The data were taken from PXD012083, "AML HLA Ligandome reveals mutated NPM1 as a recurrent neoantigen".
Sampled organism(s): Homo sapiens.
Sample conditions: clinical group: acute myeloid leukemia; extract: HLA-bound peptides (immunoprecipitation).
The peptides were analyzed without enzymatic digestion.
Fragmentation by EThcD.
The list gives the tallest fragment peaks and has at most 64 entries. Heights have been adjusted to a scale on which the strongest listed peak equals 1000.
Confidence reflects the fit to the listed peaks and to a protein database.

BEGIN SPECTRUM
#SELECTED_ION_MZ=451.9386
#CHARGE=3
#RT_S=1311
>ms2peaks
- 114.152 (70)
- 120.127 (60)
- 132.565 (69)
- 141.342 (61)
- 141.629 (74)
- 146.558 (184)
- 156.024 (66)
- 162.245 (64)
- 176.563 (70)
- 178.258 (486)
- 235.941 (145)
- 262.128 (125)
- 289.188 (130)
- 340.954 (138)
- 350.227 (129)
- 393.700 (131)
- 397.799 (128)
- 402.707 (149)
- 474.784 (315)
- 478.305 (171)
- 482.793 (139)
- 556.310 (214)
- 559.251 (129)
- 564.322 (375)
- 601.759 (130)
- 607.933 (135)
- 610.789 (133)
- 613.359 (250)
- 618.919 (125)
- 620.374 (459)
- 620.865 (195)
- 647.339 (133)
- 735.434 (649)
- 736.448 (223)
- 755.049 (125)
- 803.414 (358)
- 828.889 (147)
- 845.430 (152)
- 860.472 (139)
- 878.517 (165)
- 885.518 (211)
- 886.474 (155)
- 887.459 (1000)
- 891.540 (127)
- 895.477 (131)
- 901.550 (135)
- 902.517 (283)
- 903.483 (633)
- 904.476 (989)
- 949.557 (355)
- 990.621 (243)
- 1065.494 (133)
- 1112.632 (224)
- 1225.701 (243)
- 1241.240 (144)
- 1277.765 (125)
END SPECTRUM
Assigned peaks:
- c6, 735.43
- z5, 620.37
- y9²⁺, 564.32
- z8+H, 949.56
- z8²⁺, 474.78
- c8, 990.62
- z9+H, 1112.63
- z9²⁺, 556.31
- y10²⁺, 620.87
- c4, 478.31
- y8²⁺, 482.79
- c7, 891.54
Top candidate: IIYAKERVHPK, 99%
Formula: C63H104N18O15 | Calculated monoisotopic mass: 1352.7929 Da | Precursor mass error: +0.8 ppm | Protein match: DNA replication licensing factor MCM2 (MCM2, P49736) | Position in protein: 724-734 | Order not fixed by the main ion series: K5-E6, H9-K11